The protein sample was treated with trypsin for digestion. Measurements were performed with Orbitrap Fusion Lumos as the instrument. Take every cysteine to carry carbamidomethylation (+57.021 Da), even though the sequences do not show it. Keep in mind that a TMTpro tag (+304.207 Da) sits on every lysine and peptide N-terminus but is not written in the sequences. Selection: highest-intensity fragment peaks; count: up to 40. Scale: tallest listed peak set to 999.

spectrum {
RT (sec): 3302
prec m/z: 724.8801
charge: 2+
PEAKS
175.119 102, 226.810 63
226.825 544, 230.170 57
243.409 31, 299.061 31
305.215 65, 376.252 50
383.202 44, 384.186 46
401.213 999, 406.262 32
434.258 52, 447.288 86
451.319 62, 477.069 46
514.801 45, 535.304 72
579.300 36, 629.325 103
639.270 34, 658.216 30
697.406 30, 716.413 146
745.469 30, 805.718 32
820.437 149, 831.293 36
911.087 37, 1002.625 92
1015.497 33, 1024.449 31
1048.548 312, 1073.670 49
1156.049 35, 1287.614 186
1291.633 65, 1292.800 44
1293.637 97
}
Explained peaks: {"175.119": "y1", "401.213": "y3", "629.325": "y5", "1015.497": "y9", "434.258": "b1", "535.304": "b2", "820.437": "b5", "1048.548": "b7", "383.202": "y3-H2O", "384.186": "y3-NH3", "406.262": "a1", "305.215": "whole tag"}
First choice: ETLGDIDPER
Chance of being right: 0.98
Alternative assignments: none
Chemical formula: C55[13C]7H102N14[15N]2O23
Error: -1.6 ppm
Backbone bonds with an ion: 5 of 9
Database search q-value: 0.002
Order not fixed by the main ion series: L3-D5, I6-D7, P8-E9